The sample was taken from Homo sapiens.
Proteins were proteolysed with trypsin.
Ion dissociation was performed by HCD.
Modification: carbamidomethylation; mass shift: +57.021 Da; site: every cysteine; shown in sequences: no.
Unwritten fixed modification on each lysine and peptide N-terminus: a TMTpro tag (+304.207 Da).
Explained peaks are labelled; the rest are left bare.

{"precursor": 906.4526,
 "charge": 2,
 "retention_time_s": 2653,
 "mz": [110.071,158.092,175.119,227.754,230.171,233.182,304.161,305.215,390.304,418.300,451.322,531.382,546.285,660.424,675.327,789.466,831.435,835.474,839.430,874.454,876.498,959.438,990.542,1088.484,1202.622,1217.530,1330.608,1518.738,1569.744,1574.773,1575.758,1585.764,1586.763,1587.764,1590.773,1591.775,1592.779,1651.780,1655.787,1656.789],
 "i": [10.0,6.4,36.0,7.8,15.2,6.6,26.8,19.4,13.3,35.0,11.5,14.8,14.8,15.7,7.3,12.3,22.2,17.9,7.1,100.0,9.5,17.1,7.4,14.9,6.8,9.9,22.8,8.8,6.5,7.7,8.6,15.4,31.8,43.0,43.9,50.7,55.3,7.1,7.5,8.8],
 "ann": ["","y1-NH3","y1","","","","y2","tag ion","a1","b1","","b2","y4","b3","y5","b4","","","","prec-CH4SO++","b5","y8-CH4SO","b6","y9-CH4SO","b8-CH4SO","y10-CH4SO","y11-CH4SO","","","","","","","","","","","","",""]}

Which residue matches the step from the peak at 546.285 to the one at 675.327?
Gap of 129.042 observed, consistent with residue mass 129.043 for glutamate (E).

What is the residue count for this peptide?
Its length is 12 residues.

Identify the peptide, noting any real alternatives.
- LLEESNM[Oxidation]ELEER (almost certain, 99%)

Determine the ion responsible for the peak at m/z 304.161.
The ion observed at m/z 304.161 is y2. It represents the last 2 residues (ER), charge 1+.